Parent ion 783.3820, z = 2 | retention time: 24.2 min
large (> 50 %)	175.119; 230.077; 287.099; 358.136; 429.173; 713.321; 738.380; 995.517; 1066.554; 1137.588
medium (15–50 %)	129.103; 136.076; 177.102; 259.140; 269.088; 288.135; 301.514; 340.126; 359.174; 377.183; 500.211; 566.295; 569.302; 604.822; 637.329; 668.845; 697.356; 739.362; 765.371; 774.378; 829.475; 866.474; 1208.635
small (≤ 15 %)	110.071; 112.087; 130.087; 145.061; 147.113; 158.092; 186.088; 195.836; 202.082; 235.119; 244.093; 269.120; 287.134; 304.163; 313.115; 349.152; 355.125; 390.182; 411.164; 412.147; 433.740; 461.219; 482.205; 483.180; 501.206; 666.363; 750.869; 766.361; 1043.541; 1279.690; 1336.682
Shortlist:
1) [Carbamidomethyl]-DGGAAAAEKTAYVER (more likely than not, 70%)
2) D[Carbamidomethyl]GGAAAAEKTAYVER (less likely, 20%)
From protein: Small ribosomal subunit protein uS5 (rpsE, A0ABY6IA55); Protein's organism: Streptomyces peucetius
Peaks accounted for for the leading candidate:
| m/z | ion |
|---|---|
| 358.14 | b4 |
| 1066.55 | y9 |
| 287.10 | b3 |
| 175.12 | y1 |
| 1137.59 | y10 |
| 230.08 | b2 |
| 995.52 | y8 |
| 738.38 | y6 |
| 429.17 | b5 |
| 866.47 | y7 |
| 1208.64 | y11 |
| 697.36 | y14^2 |
| 340.13 | b4-H2O |
| 637.33 | y5 |
| 668.85 | y13^2 |
| 269.09 | b3-H2O |
| 566.30 | y4 |
| 500.21 | b6 |
| 569.30 | y10^2 |
| 604.82 | y11^2 |
| 774.38 | precursor-H2O^2 |
| 136.08 | imm Y |
| 158.09 | y1-NH3 |
| 202.08 | a2 |
| 1336.68 | y13 |
| 287.13 | y2-NH3 |
| 411.16 | b5-H2O |
| 433.74 | y7^2 |
| 304.16 | y2 |
| 186.09 | int GGA |
| 112.09 | imm R-NH3 |
| 145.06 | a1 |
| 482.21 | b6-H2O |

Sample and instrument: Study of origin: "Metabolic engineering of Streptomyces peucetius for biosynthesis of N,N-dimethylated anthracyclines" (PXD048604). The sample material stems from Streptomyces peucetius subsp. caesius. The sample was digested using trypsin. The peptide ions were fragmented by HCD; the mass spectrometer was Q Exactive HF.